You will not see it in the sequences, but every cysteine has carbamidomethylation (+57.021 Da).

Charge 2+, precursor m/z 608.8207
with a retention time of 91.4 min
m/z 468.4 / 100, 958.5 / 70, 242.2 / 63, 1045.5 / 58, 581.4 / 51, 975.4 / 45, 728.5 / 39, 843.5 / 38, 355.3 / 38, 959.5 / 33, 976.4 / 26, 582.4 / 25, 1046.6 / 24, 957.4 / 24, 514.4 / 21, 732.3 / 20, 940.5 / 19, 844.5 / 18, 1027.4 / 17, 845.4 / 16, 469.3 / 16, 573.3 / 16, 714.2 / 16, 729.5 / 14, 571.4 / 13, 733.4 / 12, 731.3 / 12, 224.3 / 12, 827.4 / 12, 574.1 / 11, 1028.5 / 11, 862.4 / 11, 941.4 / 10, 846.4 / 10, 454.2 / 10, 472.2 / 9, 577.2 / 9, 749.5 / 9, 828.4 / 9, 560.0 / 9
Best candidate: GNSDDFILISK(+8) (confidence 0.99)
Modifications: a heavy SILAC label on K11; Intensity explained: 79%; Bonds covered: 8 of 10; Protein: TBC1 domain family member 5 (TBC1D5, Q92609); Organism: Homo sapiens; Residues the ladder does not order: G1-N2, S10-K11
Peak labels:
y2 242.2
y3 355.3
y4 468.4
y4 iso1 469.3
b5-17 472.2
y9-18(2+) 514.4
y5 581.4
y5 iso1 582.4
y6 728.5
y6 iso1 729.5
b7-18 731.3
b7-17 732.3
b7-17 iso1 733.4
y7 843.5
y7 iso1 844.5
b8 862.4
b9-18 957.4
y8 958.5
y8 iso1 959.5
b9 975.4
b9 iso1 976.4
y9 1045.5
y9 iso1 1046.6

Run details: Derived from Homo sapiens. SILAC-labelled (light/medium/heavy) RPE-1 cells lysed in NP40 buffer; GFP nanotrap immunoisolation; pooled beads eluted in LDS buffer; SDS-PAGE separation; LC-MS/MS on LTQ Orbitrap Velos. Conditions of this sample: strain: RPE-1; material: cell lysate; extract: GFP nanotrap immunoprecipitation; silac channels: GFP (light), GFP-SNX3 (medium), GFP-SNX12 (heavy). enzyme=trypsin. Fragment spectra were generated by CID and measured on LTQ Orbitrap Velos. Expect fragment mass errors of up to 0.5 m/z.